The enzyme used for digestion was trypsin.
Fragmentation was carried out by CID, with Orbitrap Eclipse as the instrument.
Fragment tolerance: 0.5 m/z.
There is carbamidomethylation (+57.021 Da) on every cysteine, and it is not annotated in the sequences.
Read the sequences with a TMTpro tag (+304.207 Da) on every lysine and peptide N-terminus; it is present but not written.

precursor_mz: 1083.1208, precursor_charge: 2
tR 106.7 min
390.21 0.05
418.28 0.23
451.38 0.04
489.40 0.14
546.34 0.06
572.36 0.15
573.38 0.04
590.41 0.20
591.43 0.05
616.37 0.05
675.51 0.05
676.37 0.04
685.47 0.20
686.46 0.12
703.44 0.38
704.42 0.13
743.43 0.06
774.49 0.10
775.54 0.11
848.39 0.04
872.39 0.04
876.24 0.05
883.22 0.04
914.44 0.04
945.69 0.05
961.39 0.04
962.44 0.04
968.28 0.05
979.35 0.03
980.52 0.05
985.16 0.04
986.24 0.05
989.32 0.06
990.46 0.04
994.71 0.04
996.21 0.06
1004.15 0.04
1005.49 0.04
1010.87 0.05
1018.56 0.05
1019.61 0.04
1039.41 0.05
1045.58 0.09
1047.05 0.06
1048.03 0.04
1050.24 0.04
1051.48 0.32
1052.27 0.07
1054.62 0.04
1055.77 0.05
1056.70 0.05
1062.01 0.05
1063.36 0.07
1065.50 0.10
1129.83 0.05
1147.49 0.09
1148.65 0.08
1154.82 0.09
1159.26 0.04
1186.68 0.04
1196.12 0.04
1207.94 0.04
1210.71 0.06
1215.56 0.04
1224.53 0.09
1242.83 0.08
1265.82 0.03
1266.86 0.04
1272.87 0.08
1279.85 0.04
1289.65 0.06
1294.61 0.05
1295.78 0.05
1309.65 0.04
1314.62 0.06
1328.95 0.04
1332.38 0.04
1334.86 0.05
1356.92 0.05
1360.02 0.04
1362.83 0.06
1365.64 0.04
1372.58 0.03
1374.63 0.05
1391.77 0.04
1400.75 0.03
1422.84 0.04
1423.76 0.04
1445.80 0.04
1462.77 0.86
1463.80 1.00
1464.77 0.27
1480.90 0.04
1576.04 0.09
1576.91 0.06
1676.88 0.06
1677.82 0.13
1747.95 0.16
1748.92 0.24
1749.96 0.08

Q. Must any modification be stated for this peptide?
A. Modifications to report: none.

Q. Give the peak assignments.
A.
ion	m/z
y5	616.37
y10	1147.49
y11	1294.61
y12	1365.64
y13	1462.77
y14	1576.04
y15	1676.88
y16	1747.95
b1	418.28
b2	489.40
b3	590.41
b4	703.44
b7	1018.56
y13-17	1445.80
b3-18	572.36
b4-18	685.47
a1	390.21
a4	675.51
b3+i	591.43
b4+i	704.42
y11+i	1295.78
y14+i	1576.91

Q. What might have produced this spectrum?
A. IATIPAFGTIMETVIQR
Probability: 99%